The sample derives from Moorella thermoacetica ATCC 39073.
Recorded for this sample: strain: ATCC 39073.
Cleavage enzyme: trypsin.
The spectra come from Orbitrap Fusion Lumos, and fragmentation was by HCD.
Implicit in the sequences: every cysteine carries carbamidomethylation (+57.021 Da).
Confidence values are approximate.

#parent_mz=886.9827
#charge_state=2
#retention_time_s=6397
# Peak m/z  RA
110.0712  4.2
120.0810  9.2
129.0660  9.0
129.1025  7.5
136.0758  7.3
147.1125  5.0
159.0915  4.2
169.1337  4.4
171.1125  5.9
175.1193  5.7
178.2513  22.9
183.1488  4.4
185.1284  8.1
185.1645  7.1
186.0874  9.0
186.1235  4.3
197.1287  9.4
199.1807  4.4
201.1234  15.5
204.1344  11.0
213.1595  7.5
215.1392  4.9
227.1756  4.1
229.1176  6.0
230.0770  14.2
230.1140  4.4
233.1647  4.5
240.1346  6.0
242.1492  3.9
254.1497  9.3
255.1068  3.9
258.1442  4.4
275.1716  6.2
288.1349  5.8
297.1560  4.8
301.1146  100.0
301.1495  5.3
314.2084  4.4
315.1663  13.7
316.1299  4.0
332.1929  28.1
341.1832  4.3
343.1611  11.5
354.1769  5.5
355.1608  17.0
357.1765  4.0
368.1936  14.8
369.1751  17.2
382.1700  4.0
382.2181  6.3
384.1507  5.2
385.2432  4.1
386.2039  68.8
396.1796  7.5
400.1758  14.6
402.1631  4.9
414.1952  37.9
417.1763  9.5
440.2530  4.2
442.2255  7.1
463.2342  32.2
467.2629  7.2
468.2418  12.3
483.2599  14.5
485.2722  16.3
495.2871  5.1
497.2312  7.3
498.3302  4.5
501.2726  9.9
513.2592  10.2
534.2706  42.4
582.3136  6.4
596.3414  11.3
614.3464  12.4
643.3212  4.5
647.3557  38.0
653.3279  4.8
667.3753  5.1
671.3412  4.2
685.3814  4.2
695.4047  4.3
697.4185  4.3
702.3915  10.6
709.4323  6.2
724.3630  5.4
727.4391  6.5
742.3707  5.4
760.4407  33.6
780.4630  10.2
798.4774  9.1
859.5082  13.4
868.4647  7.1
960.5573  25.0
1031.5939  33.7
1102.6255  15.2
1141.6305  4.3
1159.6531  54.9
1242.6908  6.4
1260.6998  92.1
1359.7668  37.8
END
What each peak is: 147.1125 is y1 +K, 204.1344 is y2 +G, 275.1716 is y3 +A, 332.1929 is y4 +G, 463.2342 is y5 +M, 534.2706 is y6 +A, 647.3557 is y7 +L, 760.4407 is y8 +I, 859.5082 is y9 +V, 960.5573 is y10 +T, 1031.5939 is y11 +A, 1102.6255 is y12 +A, 1159.6531 is y13 +G, 1260.6998 is y14 +T, 1359.7668 is y15 +V, 129.0660 is b2 +AG, 186.0874 is b3 +G, 301.1146 is b4 +D, 414.1952 is b5 +I, 671.3412 is b8 +VTG, 742.3707 is b9 +A, 129.1025 is y1-H2O, 186.1235 is y2-H2O, 258.1442 is y3-NH3, 315.1663 is y4-NH3, 1141.6305 is y13-H2O, 1242.6908 is y14-H2O, 653.3279 is b8-H2O, 724.3630 is b9-H2O, 386.2039 is a5, 185.1284 is int. LA, 185.1645 is int. IV-CO, 199.1807 is int. IL-CO, 201.1234 is int. VT, 213.1595 is int. IV, 227.1756 is int. IL, 229.1176 is int. DI, 230.0770 is int. GGD, 230.1140 is int. TGA, 301.1495 is int. TGAA, 314.2084 is int. IVT, 343.1611 is int. GGDI, 385.2432 is int. ATVI
Leading candidate: AGGDIVTGAATVILAMGAGK
Confidence in the match: 0.99
Modifications: none
Elemental formula: C76H133N21O25S
Theoretical neutral mass: 1771.9502 Da
Error: +0.4 ppm
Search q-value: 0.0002
Termini: one end was not made by the enzyme
Residues whose order the peaks leave open: A1-G2